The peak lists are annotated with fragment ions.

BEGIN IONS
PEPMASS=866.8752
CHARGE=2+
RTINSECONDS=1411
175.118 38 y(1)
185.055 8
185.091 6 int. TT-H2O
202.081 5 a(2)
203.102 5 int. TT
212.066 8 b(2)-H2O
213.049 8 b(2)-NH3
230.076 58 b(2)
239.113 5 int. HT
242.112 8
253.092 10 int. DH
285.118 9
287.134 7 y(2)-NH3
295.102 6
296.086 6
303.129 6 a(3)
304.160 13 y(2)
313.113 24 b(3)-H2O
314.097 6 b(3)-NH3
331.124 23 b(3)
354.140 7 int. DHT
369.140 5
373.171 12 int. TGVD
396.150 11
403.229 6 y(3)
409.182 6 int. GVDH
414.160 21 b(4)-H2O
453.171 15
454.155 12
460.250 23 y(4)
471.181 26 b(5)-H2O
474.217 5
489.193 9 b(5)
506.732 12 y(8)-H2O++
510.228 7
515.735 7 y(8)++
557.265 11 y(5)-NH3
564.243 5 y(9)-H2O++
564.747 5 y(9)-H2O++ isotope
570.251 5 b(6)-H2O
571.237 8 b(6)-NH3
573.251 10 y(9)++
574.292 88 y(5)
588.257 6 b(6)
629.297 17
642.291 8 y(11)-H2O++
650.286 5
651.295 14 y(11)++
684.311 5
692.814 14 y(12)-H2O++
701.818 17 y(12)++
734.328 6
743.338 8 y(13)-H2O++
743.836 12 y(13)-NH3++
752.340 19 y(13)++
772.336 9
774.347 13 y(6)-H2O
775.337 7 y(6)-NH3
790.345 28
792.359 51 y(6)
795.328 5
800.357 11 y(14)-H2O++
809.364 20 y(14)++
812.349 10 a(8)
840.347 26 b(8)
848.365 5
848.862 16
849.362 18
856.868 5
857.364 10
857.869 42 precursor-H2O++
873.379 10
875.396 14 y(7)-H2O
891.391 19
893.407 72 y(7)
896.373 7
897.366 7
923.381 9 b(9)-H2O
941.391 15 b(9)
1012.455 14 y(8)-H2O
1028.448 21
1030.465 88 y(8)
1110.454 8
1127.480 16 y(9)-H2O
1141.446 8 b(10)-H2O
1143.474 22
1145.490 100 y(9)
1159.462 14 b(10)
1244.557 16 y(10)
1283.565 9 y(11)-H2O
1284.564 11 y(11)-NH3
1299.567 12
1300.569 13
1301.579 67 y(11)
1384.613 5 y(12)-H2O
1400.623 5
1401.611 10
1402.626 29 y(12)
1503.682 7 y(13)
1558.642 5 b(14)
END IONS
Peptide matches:
* DNTTGVDHTW[+31.9898]NGVER (90%)
Mods: dioxidation on W10 | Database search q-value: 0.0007 | Protein: TonB-dependent receptor (Fjoh_1260, A5FKG9) | Species: Flavobacterium johnsoniae

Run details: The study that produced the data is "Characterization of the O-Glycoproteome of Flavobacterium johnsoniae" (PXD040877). The sample was sourced from Flavobacterium johnsoniae UW101. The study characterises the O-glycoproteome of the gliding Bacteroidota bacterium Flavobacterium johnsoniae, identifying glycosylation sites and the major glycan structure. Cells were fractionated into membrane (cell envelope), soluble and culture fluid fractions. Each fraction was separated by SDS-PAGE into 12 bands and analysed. Experimental condition: strain: UW101; extract: SDS-PAGE gel bands, trypsin digest. Protein digestion was performed with trypsin. Instrument | Orbitrap Fusion Lumos.